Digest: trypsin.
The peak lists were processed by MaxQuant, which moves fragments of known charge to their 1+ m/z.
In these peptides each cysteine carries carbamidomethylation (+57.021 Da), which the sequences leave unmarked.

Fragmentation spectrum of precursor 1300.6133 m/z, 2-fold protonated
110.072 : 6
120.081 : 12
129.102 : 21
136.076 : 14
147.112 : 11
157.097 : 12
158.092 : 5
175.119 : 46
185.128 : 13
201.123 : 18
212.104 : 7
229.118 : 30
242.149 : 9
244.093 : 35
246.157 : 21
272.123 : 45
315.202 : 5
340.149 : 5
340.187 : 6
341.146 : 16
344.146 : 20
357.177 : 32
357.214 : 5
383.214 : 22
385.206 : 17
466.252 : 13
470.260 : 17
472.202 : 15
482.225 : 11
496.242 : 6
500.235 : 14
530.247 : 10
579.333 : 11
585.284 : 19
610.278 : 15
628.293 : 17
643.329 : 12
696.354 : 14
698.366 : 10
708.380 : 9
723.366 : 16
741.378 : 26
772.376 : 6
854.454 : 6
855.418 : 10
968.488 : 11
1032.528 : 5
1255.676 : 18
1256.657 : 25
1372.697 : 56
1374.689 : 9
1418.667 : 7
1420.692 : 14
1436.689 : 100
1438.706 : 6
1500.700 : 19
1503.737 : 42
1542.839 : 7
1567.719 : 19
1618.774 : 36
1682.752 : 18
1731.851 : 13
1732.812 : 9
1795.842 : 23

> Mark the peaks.
175.119 (y1), 246.157 (y2), 383.214 (y3), 530.247 (y4), 643.329 (y5), 772.376 (y6), 1500.700 (y12), 157.097 (b2), 272.123 (b3), 385.206 (b4), 500.235 (b5), 628.293 (b6), 741.378 (b7), 854.454 (b8), 158.092 (y1-17), 466.252 (y4-64), 579.333 (y5-64), 708.380 (y6-64), 855.418 (y7-64), 1436.689 (y12-64), 1682.752 (y14-64), 1795.842 (y15-64), 482.225 (b5-18), 610.278 (b6-18), 723.366 (b7-18), 129.102 (a2), 357.214 (a4), 341.146 (int PNE), 344.146 (int DLD), 357.177 (int LDQ), 470.260 (int LDQL), 472.202 (int DLDQ), 110.072 (imm(H))

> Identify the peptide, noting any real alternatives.
GVDLDQLLDMPNEQLM[Oxidation]ELM[Oxidation]HAR (fairly high, 90%); or GVDLDQLLDM[Oxidation]PNEQLMELM[Oxidation]HAR (very low, 5%)
The site of the modification is ambiguous.

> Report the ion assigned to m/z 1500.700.
The peak at m/z 1500.700 is y12: the last 12 residues (PNEQLMELMHAR), charge 1+.